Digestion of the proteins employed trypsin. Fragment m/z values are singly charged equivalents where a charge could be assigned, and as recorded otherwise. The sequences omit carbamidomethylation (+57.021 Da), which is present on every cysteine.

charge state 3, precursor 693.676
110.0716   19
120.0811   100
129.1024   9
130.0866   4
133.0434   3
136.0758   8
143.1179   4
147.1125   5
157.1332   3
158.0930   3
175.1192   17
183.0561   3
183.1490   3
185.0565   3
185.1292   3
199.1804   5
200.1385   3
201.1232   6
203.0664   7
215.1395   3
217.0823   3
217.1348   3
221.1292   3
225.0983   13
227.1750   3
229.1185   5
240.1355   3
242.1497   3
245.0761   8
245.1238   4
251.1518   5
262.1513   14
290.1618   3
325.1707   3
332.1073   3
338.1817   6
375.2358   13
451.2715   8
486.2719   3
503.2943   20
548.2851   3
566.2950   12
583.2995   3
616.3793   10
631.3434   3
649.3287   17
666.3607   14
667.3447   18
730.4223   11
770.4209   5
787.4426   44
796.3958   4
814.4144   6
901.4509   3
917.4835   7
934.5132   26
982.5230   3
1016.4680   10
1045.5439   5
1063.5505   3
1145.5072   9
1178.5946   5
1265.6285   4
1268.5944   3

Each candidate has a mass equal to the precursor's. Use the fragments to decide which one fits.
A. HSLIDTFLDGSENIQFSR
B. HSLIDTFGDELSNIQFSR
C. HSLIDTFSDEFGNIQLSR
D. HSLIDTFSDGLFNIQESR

C
Per candidate, the matched b and y ions number 9 for A, 9 for B, 20 for C and 13 for D.

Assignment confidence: firm, 99%
Fragment ions: 110.0716 is Imm-H, 120.0811 is Imm-F, 158.0930 is y1-NH3, 175.1192 is y1, 185.0565 is int SD-H2O, 199.1804 is int LI-CO, 201.1232 is int SL, 203.0664 is int SD, 217.0823 is int DT, 217.1348 is b4-H2O^2, 225.0983 is b2, 227.1750 is int LI, 229.1185 is int ID, 242.1497 is int IQ, 245.0761 is int DE, 245.1238 is y2-NH3, 262.1513 is y2, 325.1707 is b6-H2O^2, 332.1073 is int SDE, 338.1817 is b3, 375.2358 is y3, 451.2715 is b4, 486.2719 is y4-NH3, 503.2943 is y4, 548.2851 is b5-H2O, 566.2950 is b5, 616.3793 is y5, 649.3287 is b6-H2O, 667.3447 is b6, 730.4223 is y6, 770.4209 is y7-NH3, 787.4426 is y7, 796.3958 is b7-H2O, 814.4144 is b7, 901.4509 is b8, 917.4835 is y8-NH3, 934.5132 is y8, 1016.4680 is b9, 1045.5439 is y9-H2O, 1063.5505 is y9, 1145.5072 is b10, 1178.5946 is y10, 1265.6285 is y11